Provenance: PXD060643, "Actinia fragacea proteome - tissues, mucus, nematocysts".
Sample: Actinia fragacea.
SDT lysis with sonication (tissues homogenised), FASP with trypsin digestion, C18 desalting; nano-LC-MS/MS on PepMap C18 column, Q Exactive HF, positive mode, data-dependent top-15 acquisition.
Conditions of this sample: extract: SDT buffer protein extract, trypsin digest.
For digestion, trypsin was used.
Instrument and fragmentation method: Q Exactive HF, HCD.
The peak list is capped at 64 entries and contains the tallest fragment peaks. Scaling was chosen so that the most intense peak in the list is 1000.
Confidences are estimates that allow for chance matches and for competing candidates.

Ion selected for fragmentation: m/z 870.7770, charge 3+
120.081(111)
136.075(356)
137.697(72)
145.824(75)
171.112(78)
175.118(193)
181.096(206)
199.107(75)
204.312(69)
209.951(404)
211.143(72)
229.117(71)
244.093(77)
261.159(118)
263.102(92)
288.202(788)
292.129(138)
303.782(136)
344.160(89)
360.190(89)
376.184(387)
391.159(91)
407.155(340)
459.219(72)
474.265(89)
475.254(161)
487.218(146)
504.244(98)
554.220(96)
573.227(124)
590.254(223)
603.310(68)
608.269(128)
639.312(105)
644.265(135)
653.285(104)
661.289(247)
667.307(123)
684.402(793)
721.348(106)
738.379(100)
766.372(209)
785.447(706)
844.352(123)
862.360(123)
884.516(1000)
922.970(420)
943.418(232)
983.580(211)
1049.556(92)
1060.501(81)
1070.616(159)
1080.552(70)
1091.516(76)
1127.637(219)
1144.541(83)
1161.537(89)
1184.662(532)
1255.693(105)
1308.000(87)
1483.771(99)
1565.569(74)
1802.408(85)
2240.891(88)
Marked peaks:
m/z 120.081: imm(F)
m/z 136.075: imm(Y)
m/z 171.112: PT-CO internal
m/z 175.118: y1
m/z 181.096: PT-H2O internal
m/z 199.107: PT internal
m/z 211.143: PI internal
m/z 229.117: DI internal
m/z 244.093: QD internal
m/z 261.159: FL internal
m/z 263.102: DF internal
m/z 288.202: y2
m/z 292.129: b2
m/z 376.184: DFL internal
m/z 391.159: QDF internal
m/z 407.155: b3
m/z 474.265: y4
m/z 475.254: DFLV internal
m/z 504.244: QDFL internal
m/z 554.220: b4
m/z 590.254: PTYGGN internal
m/z 639.312: a5
m/z 667.307: b5
m/z 684.402: y6
m/z 738.379: a6
m/z 766.372: b6
m/z 785.447: y7
m/z 884.516: y8
m/z 922.970: y19^2+
m/z 983.580: y9
m/z 1070.616: y10
m/z 1127.637: y11
m/z 1184.662: y12
m/z 1255.693: y13
m/z 1483.771: y16
Top candidate: YQDFLVPTYGGNAGGSVVTPIADIR, probability 99%
Mods: none; Elemental formula: C118H180N30O37; Monoisotopic mass: 2609.3126 Da; Mass error: -1.3 ppm; Intensity explained: 72%; Backbone bonds with an ion: 17 of 24; Peptide ends: one end was not made by the enzyme